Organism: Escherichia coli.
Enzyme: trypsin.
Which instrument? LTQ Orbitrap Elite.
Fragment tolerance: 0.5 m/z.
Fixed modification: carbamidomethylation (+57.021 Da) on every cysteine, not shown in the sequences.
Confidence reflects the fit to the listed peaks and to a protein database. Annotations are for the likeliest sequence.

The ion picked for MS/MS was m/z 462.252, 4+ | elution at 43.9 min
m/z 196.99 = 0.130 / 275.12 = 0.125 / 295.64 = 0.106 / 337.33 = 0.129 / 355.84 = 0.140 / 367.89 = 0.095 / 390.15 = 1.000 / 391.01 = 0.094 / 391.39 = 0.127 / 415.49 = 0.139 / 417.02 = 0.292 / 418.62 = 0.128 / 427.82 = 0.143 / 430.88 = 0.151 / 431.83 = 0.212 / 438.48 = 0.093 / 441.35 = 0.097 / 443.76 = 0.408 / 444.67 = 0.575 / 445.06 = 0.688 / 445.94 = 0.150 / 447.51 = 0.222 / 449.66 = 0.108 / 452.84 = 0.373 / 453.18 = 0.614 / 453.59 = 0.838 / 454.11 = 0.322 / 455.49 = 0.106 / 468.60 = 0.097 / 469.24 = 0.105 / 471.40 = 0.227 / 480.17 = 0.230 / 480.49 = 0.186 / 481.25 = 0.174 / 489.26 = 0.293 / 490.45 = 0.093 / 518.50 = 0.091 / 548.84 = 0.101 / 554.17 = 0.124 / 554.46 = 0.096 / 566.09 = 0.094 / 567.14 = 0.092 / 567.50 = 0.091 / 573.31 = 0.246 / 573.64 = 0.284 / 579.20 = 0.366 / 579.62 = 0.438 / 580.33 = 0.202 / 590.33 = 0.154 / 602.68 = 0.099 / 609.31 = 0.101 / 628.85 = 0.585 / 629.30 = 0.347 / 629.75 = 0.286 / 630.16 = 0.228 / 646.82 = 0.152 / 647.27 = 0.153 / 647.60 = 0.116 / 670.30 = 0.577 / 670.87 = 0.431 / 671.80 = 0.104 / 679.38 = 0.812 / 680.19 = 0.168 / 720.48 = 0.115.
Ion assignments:
275.12,y3+
390.15,y4+
489.26,y5+
590.33,y6+
455.49,y9++
646.82,y12++
441.35,b4+
554.46,b5+
579.62,b10++
628.85,b11++
679.38,b12++
453.59,b12+++
573.64,y11++ or y16+++
391.01,y4+ isotope
490.45,y5+ isotope
Possible peptides:
1) KPTNLFVHGYVTVN(deam)GAK | 98%
Modified residues: deamidation on N14 | Calculated monoisotopic mass: 1844.9785 Da | Matched intensity: 33% | Bond coverage: 8 of 16 | Source protein: Methionine--tRNA ligase (metG, Q8X7E7) | Location: 317-333 | Taxon: Escherichia coli | Order not shown by the fragments: K1-N4, F6-H8, G9-Y10, G15-K17